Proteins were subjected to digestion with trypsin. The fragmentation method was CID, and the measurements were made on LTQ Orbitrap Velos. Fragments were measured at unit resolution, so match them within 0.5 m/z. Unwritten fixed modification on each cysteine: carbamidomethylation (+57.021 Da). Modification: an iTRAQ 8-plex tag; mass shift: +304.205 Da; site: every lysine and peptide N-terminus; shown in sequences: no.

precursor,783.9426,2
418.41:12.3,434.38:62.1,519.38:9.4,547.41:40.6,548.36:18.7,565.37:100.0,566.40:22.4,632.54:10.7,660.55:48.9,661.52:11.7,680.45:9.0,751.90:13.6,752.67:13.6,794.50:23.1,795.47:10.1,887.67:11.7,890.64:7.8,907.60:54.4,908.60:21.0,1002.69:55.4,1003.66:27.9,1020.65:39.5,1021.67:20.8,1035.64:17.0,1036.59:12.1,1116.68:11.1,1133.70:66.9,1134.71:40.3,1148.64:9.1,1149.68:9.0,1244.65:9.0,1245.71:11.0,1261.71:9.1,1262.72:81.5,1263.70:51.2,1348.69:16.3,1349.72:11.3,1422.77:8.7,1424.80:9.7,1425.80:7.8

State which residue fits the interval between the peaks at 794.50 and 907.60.
Gap of 113.10 observed, consistent with residue mass 113.08 for leucine or isoleucine (L/I).

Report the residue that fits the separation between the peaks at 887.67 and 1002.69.
Observed 115.02, residue mass 115.03, matched to aspartate (D).

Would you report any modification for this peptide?
Modifications to report: none.

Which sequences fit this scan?
ELLLNDNYLR (99%)

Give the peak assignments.
565.37	y(4)
680.45	y(5)
794.50	y(6)
907.60	y(7)
1020.65	y(8)
1133.70	y(9)
434.38	b(1)
547.41	b(2)
660.55	b(3)
887.67	b(5)
1002.69	b(6)
1116.68	b(7)
890.64	y(7)-NH3
1261.71	b(8)-H2O
1262.72	b(8)-NH3
519.38	a(2)
632.54	a(3)
566.40	y(4) isotope
661.52	b(3) isotope
795.47	y(6) isotope
908.60	y(7) isotope
1021.67	y(8) isotope
1134.71	y(9) isotope
1263.70	b(8)-NH3 isotope

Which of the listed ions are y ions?
y4, y5, y6, y7, y8 and y9.

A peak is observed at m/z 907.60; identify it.
The ion y(7) accounts for m/z 907.60: the last 7 residues (LNDNYLR), charge 1+.

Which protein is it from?
poly(A)-specific ribonuclease (Cnot6l, A0A8I6AL98, Rattus norvegicus), residues 119 to 128.